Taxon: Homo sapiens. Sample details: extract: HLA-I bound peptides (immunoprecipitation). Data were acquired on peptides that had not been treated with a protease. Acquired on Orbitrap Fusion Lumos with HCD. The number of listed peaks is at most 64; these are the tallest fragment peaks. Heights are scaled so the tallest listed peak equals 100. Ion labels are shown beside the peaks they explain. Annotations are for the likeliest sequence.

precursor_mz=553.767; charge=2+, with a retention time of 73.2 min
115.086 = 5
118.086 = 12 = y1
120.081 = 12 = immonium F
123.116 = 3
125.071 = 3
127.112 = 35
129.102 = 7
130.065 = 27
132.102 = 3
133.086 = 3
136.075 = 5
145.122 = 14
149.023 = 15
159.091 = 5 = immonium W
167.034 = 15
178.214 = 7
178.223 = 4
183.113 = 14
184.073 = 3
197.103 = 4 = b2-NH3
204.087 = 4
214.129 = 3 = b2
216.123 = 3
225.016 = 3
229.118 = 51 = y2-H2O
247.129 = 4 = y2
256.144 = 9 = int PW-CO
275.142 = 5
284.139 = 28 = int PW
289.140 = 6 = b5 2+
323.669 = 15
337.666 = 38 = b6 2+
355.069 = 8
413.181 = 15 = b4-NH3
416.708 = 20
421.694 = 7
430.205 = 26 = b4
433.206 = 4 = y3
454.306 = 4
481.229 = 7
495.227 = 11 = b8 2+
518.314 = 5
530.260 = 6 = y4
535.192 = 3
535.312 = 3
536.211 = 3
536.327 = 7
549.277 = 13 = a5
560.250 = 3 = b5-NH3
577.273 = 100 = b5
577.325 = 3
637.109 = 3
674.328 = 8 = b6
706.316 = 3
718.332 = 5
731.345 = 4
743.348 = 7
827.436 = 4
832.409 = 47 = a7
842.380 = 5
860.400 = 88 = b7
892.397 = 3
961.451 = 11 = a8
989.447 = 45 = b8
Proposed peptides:
#1 GRSEFPWEV [almost certain]
Formula: C51H71N13O15; Monoisotopic mass: 1105.5193 Da; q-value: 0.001; Species: Homo sapiens; Measured neutral mass: 1105.519 Da